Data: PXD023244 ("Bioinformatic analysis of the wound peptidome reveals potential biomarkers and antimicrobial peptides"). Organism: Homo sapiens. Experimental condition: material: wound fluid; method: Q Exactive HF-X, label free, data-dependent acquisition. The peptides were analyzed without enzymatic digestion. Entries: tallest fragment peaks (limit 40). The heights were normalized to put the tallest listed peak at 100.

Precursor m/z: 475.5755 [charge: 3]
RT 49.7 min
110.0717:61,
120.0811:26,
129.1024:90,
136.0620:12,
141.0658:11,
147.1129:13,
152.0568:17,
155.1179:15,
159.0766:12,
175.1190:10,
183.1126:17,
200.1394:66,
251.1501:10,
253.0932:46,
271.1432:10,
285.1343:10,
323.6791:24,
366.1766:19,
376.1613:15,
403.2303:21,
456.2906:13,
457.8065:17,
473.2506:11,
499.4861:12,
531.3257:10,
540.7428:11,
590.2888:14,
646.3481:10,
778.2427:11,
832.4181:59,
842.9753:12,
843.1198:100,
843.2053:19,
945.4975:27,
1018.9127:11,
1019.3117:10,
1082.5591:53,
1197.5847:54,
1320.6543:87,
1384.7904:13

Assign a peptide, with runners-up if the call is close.
NIDHLGEDKLRD
Chance of being right: 99%
Could also be: n/a

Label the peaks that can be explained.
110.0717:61 imm(H),
120.0811:26 unassigned,
129.1024:90 unassigned,
136.0620:12 unassigned,
141.0658:11 unassigned,
147.1129:13 unassigned,
152.0568:17 unassigned,
155.1179:15 unassigned,
159.0766:12 unassigned,
175.1190:10 unassigned,
183.1126:17 unassigned,
200.1394:66 a2,
251.1501:10 unassigned,
253.0932:46 unassigned,
271.1432:10 unassigned,
285.1343:10 unassigned,
323.6791:24 y5²⁺,
366.1766:19 int(IDH),
376.1613:15 unassigned,
403.2303:21 y3,
456.2906:13 unassigned,
457.8065:17 unassigned,
473.2506:11 y8²⁺,
499.4861:12 unassigned,
531.3257:10 y4,
540.7428:11 unassigned,
590.2888:14 y10-H2O²⁺,
646.3481:10 y5,
778.2427:11 unassigned,
832.4181:59 y7,
842.9753:12 unassigned,
843.1198:100 unassigned,
843.2053:19 unassigned,
945.4975:27 y8,
1018.9127:11 unassigned,
1019.3117:10 unassigned,
1082.5591:53 y9,
1197.5847:54 y10,
1320.6543:87 unassigned,
1384.7904:13 unassigned

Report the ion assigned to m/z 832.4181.
The ion at m/z 832.4181 is y7, corresponding to the last 7 residues (GEDKLRD), charge 1+.

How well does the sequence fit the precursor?
The expected m/z is 475.5758, making the error -0.6 ppm.

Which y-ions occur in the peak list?
y3, y4, y5, y7, y8, y9 and y10.

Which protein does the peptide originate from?
Troponin T, fast skeletal muscle (TNNT3, P45378), residues 198 to 209.